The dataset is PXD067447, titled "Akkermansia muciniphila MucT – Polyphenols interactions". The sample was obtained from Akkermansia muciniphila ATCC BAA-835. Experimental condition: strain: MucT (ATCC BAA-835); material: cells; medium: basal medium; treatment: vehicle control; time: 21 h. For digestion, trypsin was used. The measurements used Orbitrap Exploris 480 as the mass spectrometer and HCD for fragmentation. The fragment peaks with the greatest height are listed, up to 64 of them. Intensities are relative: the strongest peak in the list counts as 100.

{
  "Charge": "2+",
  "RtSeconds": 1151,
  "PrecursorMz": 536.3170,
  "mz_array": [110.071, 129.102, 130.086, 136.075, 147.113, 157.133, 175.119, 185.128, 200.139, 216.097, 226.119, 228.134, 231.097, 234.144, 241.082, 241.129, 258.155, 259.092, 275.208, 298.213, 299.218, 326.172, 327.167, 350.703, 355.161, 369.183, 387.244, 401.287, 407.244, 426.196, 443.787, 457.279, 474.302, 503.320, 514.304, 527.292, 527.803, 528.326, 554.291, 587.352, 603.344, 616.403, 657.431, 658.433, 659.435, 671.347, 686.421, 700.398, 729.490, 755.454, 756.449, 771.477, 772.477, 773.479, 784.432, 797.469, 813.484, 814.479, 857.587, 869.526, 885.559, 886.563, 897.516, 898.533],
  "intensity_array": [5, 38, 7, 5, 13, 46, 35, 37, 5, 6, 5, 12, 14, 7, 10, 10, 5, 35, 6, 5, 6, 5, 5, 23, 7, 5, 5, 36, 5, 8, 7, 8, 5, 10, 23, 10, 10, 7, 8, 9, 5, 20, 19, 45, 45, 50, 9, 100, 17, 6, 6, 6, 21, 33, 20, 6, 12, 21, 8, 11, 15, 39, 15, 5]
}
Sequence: TRQVADLLR (0.99)
PTMs: none | Chemical formula: C45H82N16O14 | Calculated mass: 1070.6196 Da | Explained intensity: 22% | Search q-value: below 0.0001 | Protein's organism: Akkermansia muciniphila | Neutral mass: 1070.619 Da | Stretches of unproven order: T1-R2, A5-D6
Identified fragments: 175.119 y(1) | 241.129 b(2)-NH3 | 258.155 b(2) | 401.287 y(3) | 527.803 precursor-NH3 2+ | 587.352 y(5) | 671.347 b(6) | 686.421 y(6) | 784.432 b(7) | 814.479 y(7) | 869.526 a(8) | 897.516 b(8)
Apparently also in the isolation window: TNKIIGVLSK (2+), giving 147.113 y(1) | 216.097 b(2) | 234.144 y(2) | 457.279 b(4) | 503.320 y(5) | 616.403 y(6) | 729.490 y(7) | 857.587 y(8)